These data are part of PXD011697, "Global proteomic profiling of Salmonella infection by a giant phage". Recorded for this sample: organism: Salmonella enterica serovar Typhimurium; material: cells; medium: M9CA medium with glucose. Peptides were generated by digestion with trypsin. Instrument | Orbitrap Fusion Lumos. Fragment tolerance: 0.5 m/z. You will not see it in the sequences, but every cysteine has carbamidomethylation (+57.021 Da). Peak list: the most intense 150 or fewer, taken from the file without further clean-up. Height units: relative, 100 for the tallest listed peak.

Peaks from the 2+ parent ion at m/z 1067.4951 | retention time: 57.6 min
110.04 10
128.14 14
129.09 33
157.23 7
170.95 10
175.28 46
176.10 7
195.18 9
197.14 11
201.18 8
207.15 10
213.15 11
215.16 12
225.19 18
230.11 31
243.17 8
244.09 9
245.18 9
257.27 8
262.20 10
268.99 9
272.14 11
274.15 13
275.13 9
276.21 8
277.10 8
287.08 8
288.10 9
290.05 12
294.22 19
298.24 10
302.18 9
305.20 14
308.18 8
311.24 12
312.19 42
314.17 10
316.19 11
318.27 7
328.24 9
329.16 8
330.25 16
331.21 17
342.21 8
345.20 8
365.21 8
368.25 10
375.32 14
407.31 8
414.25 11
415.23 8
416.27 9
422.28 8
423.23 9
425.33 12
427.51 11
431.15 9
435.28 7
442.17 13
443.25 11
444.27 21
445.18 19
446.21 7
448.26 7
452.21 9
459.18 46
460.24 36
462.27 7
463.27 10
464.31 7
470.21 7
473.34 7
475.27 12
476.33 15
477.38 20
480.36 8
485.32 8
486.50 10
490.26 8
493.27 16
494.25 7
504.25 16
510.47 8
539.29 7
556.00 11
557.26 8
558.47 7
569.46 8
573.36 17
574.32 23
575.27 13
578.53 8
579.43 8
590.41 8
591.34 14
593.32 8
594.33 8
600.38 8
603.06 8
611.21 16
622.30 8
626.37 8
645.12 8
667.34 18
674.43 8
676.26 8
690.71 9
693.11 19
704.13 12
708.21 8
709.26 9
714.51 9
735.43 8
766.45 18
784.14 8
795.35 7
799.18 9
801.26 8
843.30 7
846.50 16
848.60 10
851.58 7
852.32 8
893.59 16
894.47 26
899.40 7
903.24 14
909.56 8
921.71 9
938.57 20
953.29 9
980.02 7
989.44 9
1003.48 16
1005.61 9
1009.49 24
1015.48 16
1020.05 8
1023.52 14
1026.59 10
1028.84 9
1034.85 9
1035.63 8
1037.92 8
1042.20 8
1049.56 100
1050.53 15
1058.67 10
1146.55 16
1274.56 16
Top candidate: (ac)-LSSLCEQGAHDQVYETVR (highly likely)
PTMs: acetylation on the N-terminus; Molecular formula: C89H140N26O33S; Theoretical neutral mass: 2132.9797 Da; Precursor mass error: -1.9 ppm; Explained intensity: 21%; Bond coverage: 13 of 17; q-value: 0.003; Stretches of unproven order: L1-S2, C5-Q7, G8-A9
Peak assignments:
- 110.04: Imm-H
- 128.14: a1+
- 175.28: y1+
- 215.16: a2+
- 225.19: b2-H2O+
- 243.17: b2+
- 274.15: y2+
- 302.18: a3+
- 312.19: b3-H2O+
- 330.25: b3+
- 375.32: y3+
- 425.33: b4-H2O+
- 443.25: b4+
- 504.25: y4+
- 667.34: y5+
- 766.45: y6+
- 843.30: b7-NH3+
- 846.50: y14++
- 894.47: y7+
- 899.40: b8-H2O+
- 1009.49: y8+
- 1058.67: prec-H2O++
- 1146.55: y9+
- 1274.56: y11+